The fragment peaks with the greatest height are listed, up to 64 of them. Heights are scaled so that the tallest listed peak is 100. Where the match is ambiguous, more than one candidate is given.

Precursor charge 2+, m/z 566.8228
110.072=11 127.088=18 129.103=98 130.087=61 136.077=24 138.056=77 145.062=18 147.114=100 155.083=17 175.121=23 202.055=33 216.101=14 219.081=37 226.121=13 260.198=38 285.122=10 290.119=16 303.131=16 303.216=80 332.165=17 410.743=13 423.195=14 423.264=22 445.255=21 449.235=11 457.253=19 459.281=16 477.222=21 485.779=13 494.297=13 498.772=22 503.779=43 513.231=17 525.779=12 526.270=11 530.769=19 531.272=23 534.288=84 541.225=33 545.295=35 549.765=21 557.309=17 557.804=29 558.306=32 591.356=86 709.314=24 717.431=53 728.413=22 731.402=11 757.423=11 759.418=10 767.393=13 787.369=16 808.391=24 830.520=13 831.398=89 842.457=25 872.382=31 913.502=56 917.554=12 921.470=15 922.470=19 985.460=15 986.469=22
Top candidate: SGASLGGKVTAGK
ID confidence: 99%
Molecular formula: C47H85N15O17 | Monoisotopic mass: 1131.6248 Da | Share of listed intensity explained: 25% | Protein match: Ribonuclease J (rnj, A0A8S0W4M4) | Position in protein: 425-437 | Taxon: Acididesulfobacillus acetoxydans | Precursor neutral mass: 1131.631 Da | Order not fixed by the main ion series: S1-G2, G6-V9, T10-G12
Labelled peaks:
129.103 y1-H2O+
130.087 y1-NH3+
145.062 b2+
147.114 y1+
216.101 b3+
285.122 b4-H2O+
303.131 b4+
459.281 y10++
558.306 p-NH3++
717.431 y8+
757.423 b9+
830.520 y9+
917.554 y10+
Apparently also in the isolation window: AM[+15.9949]ANHPAYLK (2+, m/z 566.29): b2+ 219.081, y2+ 260.198, b3+ 290.119, y3+ 423.264, b5+ 541.225, y5+ 591.356, b7+ 709.314, y6+ 728.413, y7+ 842.457, b8+ 872.382, y8+ 913.502

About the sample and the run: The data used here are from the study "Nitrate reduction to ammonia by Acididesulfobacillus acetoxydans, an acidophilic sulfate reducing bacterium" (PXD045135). Organism of origin: Acididesulfobacillus acetoxydans. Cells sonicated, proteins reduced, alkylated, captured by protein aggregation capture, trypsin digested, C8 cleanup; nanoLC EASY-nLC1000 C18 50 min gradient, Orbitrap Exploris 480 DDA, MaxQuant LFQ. Experimental condition: strain: DSM 29876; material: cells; medium: anoxic basal medium with glycerol and yeast extract; time: mid-exponential phase; treatment: sulfate as electron acceptor (20 mM sulfate). The peptides result from digestion with trypsin. Acquisition details: instrument Orbitrap Exploris 480, fragmentation HCD.